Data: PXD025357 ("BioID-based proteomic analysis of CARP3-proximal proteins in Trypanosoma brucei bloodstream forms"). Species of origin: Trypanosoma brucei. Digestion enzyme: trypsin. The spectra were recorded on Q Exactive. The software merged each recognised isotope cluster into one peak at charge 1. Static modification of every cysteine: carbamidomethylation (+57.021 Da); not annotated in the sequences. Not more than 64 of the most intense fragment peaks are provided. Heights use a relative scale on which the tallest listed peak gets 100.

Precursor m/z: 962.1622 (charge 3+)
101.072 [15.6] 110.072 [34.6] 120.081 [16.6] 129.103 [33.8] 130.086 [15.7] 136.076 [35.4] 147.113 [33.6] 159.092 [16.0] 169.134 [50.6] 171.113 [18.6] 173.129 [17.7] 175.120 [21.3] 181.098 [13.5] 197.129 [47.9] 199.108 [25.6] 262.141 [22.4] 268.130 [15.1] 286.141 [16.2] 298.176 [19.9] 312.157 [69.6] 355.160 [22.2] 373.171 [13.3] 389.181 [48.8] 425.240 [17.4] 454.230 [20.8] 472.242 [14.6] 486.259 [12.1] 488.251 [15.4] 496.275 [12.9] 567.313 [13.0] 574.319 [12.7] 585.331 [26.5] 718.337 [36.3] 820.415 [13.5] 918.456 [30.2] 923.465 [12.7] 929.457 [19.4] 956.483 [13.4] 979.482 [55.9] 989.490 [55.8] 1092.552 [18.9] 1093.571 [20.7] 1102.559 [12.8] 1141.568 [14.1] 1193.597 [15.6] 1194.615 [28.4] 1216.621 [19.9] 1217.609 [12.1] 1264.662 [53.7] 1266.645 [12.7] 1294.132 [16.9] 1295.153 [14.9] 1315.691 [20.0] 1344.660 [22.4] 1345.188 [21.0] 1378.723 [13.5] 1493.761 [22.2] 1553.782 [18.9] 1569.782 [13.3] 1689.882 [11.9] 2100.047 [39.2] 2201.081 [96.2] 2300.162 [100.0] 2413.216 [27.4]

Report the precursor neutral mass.
It comes to 2883.465 Da, via (m/z − 1.00728) × 3.

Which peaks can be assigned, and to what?
y1+ = 147.11; y2+ = 262.14; y6+ = 718.34; y8+ = 918.46; y9+ = 989.49; y10+ = 1102.56; y11+ = 1216.62; y12+ = 1315.69; y14+ = 1553.78; y19+ = 2100.05; y20+ = 2201.08; y21+ = 2300.16; y22+ = 2413.22; y25++ = 1344.66; b2+ = 197.13; b3+ = 298.18; b5+ = 472.24; b6+ = 585.33; b15+ = 1569.78; y1-H2O+ = 129.10; y1-NH3+ = 130.09; y20-NH3++ = 1092.55; y21-H2O++ = 1141.57; b5-H2O+ = 454.23; b6-H2O+ = 567.31; a2+ = 169.13; precursor-NH3+++ = 956.48; PT-CO internal = 171.11; PT-H2O internal = 181.10; PT internal = 199.11; PTS-H2O internal = 268.13; PTS internal = 286.14; PTSS internal = 373.17; PTSSI internal = 486.26; immonium H = 110.07

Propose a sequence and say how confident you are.
1) VPTSSIVTTTCLAHTVNIASINNLDDK | 99%

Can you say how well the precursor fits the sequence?
Compared with the calculated m/z (962.1622), the error amounts to 0.0 ppm.